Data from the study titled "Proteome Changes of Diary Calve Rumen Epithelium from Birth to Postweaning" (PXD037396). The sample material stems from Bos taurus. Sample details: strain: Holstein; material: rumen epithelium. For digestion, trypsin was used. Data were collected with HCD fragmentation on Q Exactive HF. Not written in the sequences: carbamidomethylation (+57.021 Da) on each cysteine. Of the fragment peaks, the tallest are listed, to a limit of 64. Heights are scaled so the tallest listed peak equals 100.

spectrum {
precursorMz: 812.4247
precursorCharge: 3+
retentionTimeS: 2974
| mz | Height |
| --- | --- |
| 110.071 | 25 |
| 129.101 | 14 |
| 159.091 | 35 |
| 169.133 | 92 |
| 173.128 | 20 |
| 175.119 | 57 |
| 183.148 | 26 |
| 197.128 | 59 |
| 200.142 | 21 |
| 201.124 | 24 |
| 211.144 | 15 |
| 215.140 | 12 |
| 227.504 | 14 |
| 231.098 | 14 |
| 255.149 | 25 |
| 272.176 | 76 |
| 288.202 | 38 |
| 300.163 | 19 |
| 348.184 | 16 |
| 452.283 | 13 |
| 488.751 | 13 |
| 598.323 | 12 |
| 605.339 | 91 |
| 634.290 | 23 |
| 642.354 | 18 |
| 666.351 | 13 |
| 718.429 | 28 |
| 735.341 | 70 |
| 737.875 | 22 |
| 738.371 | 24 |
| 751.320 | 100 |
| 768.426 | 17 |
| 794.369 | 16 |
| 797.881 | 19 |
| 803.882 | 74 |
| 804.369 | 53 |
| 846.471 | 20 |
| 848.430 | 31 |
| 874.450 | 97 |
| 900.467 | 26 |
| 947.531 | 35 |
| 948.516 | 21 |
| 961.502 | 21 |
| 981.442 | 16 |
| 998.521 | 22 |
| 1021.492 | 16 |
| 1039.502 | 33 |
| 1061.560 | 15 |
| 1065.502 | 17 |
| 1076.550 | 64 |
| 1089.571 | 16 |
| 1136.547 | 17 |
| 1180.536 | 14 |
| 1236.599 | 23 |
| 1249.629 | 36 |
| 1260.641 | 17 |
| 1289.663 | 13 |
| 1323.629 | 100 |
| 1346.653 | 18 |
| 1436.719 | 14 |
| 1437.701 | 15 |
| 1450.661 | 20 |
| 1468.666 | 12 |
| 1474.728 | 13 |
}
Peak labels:
mz,ion
175.119,y1
288.202,y2
634.290,y5
735.341,y6
848.430,y7
961.502,y8
1076.550,y9
1289.663,y12
1346.653,y13
197.128,b2
452.283,b5
488.751,b10^2
1089.571,b11
1260.641,b14
1474.728,b16
737.875,b16^2
1065.502,b22-H2O^2
169.133,a2
110.071,Imm-H
738.371,b16^2+i
Sequence: PVIAAIHGGCIGGGVDLITACDIR
Est. probability: 99%
Other candidates: none
Modified residues: only the fixed ones
Calculated mass: 2434.2461 Da
Intensity explained: 33%
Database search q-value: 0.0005
Order taken from the database: P1-V2, I3-A5, I6-C10, A20-D22